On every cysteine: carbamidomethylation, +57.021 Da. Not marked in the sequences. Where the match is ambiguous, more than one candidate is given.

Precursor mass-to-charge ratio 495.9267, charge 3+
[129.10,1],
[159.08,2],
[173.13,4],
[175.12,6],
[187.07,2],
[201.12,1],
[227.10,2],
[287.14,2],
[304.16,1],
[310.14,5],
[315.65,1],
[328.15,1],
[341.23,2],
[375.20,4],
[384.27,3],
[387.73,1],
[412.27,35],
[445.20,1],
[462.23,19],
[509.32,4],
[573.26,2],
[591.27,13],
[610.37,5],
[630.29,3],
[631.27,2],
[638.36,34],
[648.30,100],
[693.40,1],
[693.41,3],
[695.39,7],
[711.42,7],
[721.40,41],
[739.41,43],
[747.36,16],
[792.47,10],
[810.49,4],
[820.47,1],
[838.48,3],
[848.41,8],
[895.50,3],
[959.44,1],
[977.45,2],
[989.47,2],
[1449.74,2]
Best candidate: RLAAPETVGESAER
ID confidence: very high, 99%
Mods: none | Formula: C61H104N20O23 | Monoisotopic mass: 1484.7583 Da | Matched intensity: 93% | Backbone bonds with an ion: 11 of 13 | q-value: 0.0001
Identified fragments:
[129.10,1] "unknown",
[159.08,2] "SA internal",
[173.13,4] "TV-28 internal",
[175.12,6] "y1",
[187.07,2] "GE internal",
[201.12,1] "TV internal",
[227.10,2] "PE internal",
[287.14,2] "y2-17",
[304.16,1] "y2",
[310.14,5] "PET-18 internal",
[315.65,1] "y6-18(2+)",
[328.15,1] "PET internal",
[341.23,2] "b3",
[375.20,4] "y3",
[384.27,3] "a4",
[387.73,1] "unknown",
[412.27,35] "b4",
[445.20,1] "y4-17",
[462.23,19] "y4",
[509.32,4] "b5",
[573.26,2] "y5-18",
[591.27,13] "y5",
[610.37,5] "a6",
[630.29,3] "y6-18",
[631.27,2] "y6-17",
[638.36,34] "b6",
[648.30,100] "y6",
[693.40,1] "unknown",
[693.41,3] "unknown",
[695.39,7] "unknown",
[711.42,7] "a7",
[721.40,41] "b7-18",
[739.41,43] "b7",
[747.36,16] "y7",
[792.47,10] "unknown",
[810.49,4] "a8",
[820.47,1] "b8-18",
[838.48,3] "b8",
[848.41,8] "y8",
[895.50,3] "b9",
[959.44,1] "y9-18",
[977.45,2] "y9",
[989.47,2] "unknown",
[1449.74,2] "unknown"

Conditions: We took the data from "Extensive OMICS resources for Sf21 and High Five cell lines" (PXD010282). Species listed for the study: Spodoptera frugiperda and Trichoplusia ni. Conditions of this sample: strain: High Five; material: cells; extract: tryptic peptides, high pH reversed-phase prefractionated; method: MaxQuant Andromeda peak list, HCD FTMS. Cleaved with trypsin. Fragment m/z values are singly charged equivalents where a charge could be assigned, and as recorded otherwise.